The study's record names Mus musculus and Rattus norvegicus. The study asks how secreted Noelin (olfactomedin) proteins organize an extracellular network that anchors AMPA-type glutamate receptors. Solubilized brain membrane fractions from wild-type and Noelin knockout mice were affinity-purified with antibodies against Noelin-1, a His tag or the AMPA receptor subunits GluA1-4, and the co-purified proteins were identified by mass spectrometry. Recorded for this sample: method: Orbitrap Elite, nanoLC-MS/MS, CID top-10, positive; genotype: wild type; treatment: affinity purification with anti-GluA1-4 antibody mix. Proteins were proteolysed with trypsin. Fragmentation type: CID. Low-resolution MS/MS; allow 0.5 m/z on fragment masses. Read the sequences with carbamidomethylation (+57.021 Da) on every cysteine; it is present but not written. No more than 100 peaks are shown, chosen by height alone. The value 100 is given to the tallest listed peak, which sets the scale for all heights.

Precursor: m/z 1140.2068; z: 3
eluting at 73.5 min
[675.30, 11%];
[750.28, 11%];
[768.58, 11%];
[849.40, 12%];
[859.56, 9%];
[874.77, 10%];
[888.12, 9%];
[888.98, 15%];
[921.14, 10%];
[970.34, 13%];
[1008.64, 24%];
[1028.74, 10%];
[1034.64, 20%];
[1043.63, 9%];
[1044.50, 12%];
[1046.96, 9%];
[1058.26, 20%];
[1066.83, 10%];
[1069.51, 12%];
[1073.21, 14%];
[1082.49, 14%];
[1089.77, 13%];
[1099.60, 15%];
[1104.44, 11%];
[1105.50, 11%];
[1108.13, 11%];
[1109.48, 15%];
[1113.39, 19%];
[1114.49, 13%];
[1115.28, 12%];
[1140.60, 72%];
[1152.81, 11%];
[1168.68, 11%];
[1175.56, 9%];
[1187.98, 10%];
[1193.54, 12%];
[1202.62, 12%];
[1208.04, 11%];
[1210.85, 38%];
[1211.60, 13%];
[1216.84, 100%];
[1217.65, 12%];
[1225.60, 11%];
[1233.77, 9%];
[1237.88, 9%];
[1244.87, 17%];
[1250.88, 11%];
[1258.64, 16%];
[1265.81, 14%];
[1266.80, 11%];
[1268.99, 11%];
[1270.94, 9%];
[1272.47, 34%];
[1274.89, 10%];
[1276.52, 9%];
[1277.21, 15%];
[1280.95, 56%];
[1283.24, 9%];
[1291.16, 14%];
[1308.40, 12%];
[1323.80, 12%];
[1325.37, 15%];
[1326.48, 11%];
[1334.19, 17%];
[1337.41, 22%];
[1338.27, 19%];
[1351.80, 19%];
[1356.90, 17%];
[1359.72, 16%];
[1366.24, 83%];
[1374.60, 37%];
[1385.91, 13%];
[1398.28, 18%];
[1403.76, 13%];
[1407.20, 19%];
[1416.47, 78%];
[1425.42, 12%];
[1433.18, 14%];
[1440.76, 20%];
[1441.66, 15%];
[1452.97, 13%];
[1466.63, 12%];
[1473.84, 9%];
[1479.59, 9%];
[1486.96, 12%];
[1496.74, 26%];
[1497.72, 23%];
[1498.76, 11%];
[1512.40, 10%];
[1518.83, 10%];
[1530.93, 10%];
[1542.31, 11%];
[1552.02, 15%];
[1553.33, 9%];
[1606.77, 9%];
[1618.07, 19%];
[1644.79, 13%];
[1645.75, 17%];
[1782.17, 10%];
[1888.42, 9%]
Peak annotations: y7 849.40, y10 +S[Formyl]GF 1168.68, y11 +G 1225.60, y14 +GGT 1440.76, y16 +FG 1644.79, y19++ +FHS 1008.64, y20++ +V 1058.26, y22++ +FL 1187.98, y23++ +G 1216.84, y24++ +Q 1280.95, y25++ +L 1337.41, y27++ +TG 1416.47, y30++ +DQC 1618.07, b10 1044.50, b13 +FLV 1403.76, b16++ +FHS 888.12, b20++ 1046.96, y14 isotope 1441.66
Assignment: LADQCTGLQGFLVFHSFGGGTGS[Formyl]GFTSLLMER, probability 0.75; LADQCTGLQGFLVFHSFGGGTGSGFTS[Formyl]LLMER, probability 0.05; another sequence or form, probability 0.20
Localization is not certain.
Observed mass: 3417.599 Da